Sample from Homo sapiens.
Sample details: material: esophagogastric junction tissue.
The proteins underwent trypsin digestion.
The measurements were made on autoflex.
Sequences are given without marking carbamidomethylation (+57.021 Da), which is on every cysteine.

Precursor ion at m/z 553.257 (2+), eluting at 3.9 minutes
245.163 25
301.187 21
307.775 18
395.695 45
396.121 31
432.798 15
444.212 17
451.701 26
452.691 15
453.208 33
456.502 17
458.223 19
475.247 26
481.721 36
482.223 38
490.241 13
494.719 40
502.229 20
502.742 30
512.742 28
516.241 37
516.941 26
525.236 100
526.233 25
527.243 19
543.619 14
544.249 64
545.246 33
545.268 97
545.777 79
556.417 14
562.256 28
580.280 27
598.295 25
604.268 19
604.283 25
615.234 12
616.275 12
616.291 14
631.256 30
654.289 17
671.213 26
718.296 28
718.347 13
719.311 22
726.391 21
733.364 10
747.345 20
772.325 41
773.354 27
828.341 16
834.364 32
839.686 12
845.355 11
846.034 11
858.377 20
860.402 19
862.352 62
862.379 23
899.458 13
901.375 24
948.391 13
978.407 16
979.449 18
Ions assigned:
301.187,y3
475.247,y5
604.283,y6
719.311,y7
502.742,y9^2
502.229,b4
631.256,b5
718.296,b6
862.352,b8
458.223,y5-NH3
858.377,y8-NH3
544.249,precursor-H2O^2
Best hit: TERDESSGPK [very high, 99%]
Calculated mass: 1104.5047 Da
Share of listed intensity explained: 21%
Bonds covered: 7 of 9
Protein's organism: Homo sapiens